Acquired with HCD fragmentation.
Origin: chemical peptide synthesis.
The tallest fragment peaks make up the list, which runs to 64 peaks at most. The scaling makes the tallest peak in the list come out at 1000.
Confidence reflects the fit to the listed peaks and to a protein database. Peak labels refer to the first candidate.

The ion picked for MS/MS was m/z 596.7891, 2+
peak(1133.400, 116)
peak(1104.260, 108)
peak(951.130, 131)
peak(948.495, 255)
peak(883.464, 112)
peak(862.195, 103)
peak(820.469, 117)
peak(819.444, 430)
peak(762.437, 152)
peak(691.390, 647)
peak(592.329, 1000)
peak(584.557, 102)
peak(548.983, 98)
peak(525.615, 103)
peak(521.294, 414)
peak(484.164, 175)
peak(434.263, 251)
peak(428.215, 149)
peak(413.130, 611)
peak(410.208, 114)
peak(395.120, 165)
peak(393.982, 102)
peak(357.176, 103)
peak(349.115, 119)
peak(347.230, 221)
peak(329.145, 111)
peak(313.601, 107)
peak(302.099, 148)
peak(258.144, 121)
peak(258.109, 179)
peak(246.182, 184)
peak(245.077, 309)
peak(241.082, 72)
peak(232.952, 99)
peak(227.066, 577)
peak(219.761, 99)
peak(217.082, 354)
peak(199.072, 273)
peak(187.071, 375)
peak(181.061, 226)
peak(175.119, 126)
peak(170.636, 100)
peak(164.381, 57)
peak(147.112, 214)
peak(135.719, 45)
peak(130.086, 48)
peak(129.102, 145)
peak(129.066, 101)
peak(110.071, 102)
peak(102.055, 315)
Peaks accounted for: 592.329 -> y6+ | 691.390 -> y7+ | 413.130 -> b4-H2O+ | 227.066 -> b2-H2O+ | 819.444 -> y9+ | 521.294 -> y5+ | 187.071 -> internal EG | 217.082 -> a2+ | 102.055 -> a1+ | 245.077 -> b2+ | 948.495 -> y10+ | 434.263 -> y4+ | 347.230 -> y3+ | 147.112 -> y1+ | 246.182 -> y2+ | 258.109 -> internal EGA | 484.164 -> b5-H2O+ | 762.437 -> y8+ | 302.099 -> internal DEG | 129.102 -> y1-H2O+ | 258.144 -> internal VAS | 357.176 -> internal EGAV | 129.066 -> internal GA | 130.086 -> y1-NH3+
Top hit: EDEGAVASSTVK
Probability: 0.99
Mods: none | Mass error: +1.5 ppm | Neutral mass: 1191.564 Da | Residues the ladder does not order: E1-D2